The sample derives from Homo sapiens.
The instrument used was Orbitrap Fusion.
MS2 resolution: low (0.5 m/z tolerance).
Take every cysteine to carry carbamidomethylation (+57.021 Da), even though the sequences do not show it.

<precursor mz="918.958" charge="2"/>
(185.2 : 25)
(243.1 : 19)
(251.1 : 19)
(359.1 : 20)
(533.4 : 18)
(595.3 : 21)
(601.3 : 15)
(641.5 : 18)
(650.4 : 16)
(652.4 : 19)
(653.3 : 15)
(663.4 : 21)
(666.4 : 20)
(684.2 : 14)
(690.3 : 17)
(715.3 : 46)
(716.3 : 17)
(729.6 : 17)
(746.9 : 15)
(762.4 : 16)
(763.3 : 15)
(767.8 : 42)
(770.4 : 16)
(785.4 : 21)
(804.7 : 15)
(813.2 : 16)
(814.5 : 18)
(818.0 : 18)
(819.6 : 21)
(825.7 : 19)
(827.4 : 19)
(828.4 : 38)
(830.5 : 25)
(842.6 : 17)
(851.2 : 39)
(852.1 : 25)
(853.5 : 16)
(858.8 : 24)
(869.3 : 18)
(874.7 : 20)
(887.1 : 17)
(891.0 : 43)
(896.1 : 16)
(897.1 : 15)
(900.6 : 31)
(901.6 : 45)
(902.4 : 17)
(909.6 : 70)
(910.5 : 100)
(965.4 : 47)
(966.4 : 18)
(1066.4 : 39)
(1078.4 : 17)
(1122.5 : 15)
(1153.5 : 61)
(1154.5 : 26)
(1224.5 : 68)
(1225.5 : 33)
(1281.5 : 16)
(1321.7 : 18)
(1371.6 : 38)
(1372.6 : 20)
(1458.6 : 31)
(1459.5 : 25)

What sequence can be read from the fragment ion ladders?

The 2+ precursor at m/z 918.958 corresponds to a neutral mass of 1835.901 Da.

For the y series, read from the C-terminus and start from water plus a proton (19.018):
y? 185.2: +166.2 = residues not identified by this step
y? 359.1: +173.9 = possibly S + S
y? 601.3: +242.2 = a gap that may be E + L/I, or K/Q + N (this step gives no order)
y? 715.3: +114.0 = N
y? 828.4: +113.1 = L/I
y? 965.4: +137.0 = H
y? 1066.4: +101.0 = T
y? 1153.5: +87.1 = S
y? 1224.5: +71.0 = A
y? 1371.6: +147.1 = F
y? 1458.6: +87.0 = S
MH+ - last y ion: 378.3 = residues not identified by this step

b series, read from the N-terminus, starting from a proton (1.007):
b2 251.1: +250.1 = a gap that may be H + L/I, or S + Y (this step gives no order)
b? 684.2: +433.1 = residues not identified by this step
b? 1122.5: +438.3 = residues not identified by this step

Given the precursor mass, the b ion at 251.1 and the y ion at 1458.6 break bonds that are 128.2 apart: K/Q

What the steps support is [gap 250.1](K/Q)SFASTHLN[gap 242.2][gap 173.9][gap 166.2]; they leave the rest open. Mass does not tell L from I, so L stands for either.

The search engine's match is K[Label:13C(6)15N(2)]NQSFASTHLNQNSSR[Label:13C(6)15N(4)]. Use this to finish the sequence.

- K[Label:13C(6)15N(2)]N: calculated 250.152, observed 250.1
- QN: calculated 242.102, observed 242.2
- SS: calculated 174.064, observed 173.9
- R[Label:13C(6)15N(4)]: calculated 166.109, observed 166.2
Calculated mass 1835.899 Da; observed 1835.901 Da.

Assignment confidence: 0.99
Peak labels:
909.6  parent-H2O++
1224.5  y11
1153.5  y10
965.4  y8
715.3  y6
851.2  y15++
1066.4  y9
1371.6  y12
828.4  y7
1225.5  y11 M+1
1458.6  y13
1154.5  y10 M+1
1459.5  y13 M+1
185.2  y1
595.3  b5-H2O
666.4  b6-H2O
1372.6  y12 M+1
359.1  y3
251.1  b2
966.4  y8 M+1
716.3  y6 M+1
1122.5  b10
601.3  y5
684.2  b6